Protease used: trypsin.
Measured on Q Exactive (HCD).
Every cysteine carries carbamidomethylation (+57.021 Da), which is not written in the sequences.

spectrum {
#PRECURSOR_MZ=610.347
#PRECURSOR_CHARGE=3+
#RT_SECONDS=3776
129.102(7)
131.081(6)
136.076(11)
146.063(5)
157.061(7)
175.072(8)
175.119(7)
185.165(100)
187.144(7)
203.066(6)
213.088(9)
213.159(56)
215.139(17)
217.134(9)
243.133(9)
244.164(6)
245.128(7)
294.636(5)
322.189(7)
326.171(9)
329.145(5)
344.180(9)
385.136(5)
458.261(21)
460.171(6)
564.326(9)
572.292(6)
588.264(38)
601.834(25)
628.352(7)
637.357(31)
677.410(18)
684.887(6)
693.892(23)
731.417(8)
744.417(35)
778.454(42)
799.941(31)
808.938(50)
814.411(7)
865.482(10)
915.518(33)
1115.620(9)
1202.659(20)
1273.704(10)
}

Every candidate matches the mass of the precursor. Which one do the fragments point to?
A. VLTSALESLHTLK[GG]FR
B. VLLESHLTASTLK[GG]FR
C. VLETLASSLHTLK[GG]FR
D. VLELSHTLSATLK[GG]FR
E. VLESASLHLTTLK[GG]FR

VLETLASSLHTLK[GG]FR, listed as C.

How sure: 99%
Matched peaks: internal-SS-H2O (157.06); internal-SS (175.07); y1 (175.12); a2 (185.17); internal-TL-CO (187.14); b2 (213.16); internal-TL (215.14); internal-LE (243.13); y2 (322.19); internal-LET-H2O (326.17); internal-LET (344.18); y6^2 (458.26); y3 (564.33); y9^2 (601.83); y10-H2O^2 (628.35); y10^2 (637.36); y4 (677.41); y11-H2O^2 (684.89); y11^2 (693.89); y12^2 (744.42); y5 (778.45); y13-H2O^2 (799.94); y13^2 (808.94); y14^2 (865.48); y6 (915.52); y8 (1115.62); y9 (1202.66); y10 (1273.70)